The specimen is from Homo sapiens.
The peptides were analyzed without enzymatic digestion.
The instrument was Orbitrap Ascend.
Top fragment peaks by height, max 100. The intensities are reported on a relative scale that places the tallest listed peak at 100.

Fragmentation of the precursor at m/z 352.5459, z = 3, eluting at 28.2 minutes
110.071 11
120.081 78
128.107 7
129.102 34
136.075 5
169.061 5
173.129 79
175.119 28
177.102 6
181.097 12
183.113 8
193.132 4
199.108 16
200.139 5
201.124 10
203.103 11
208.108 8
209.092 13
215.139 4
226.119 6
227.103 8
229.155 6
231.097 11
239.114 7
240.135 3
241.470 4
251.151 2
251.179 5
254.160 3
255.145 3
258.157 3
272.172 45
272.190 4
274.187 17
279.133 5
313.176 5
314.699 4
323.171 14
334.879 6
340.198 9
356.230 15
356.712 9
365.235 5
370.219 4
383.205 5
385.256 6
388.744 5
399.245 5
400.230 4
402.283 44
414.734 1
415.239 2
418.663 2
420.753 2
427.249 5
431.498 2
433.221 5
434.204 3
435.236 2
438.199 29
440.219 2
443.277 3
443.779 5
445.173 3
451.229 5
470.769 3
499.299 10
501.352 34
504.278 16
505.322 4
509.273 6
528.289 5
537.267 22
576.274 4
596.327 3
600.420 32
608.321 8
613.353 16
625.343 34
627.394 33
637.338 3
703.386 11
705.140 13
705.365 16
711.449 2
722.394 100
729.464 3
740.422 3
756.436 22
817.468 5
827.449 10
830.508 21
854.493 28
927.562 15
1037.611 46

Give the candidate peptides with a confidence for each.
QPTEVVKVR, 0.99

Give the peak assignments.
y1 = 175.12 | y3-NH3^2+ = 193.13 | b2-H2O = 208.11 | b2-NH3 = 209.09 | b2 = 226.12 | y4^2+ = 251.18 | y2 = 274.19 | y6-H2O^2+ = 356.23 | y6^2+ = 365.24 | y3-NH3 = 385.26 | y3 = 402.28 | b4-H2O = 438.20 | y4 = 501.35 | b5-H2O = 537.27 | y5 = 600.42 | y6-H2O = 711.45 | y6 = 729.46 | y7 = 830.51 | y8 = 927.56

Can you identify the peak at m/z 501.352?
The ion y4 accounts for m/z 501.352: the last 4 residues (VKVR), charge 1+.

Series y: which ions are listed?
y1, y2, y3, y4, y5, y6, y7 and y8.

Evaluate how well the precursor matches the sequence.
Calculated m/z: 352.5451; error: +2.2 ppm.

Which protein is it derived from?
Mitochondrial brown fat uncoupling protein 1 (UCP1, P25874), residues 132 to 140.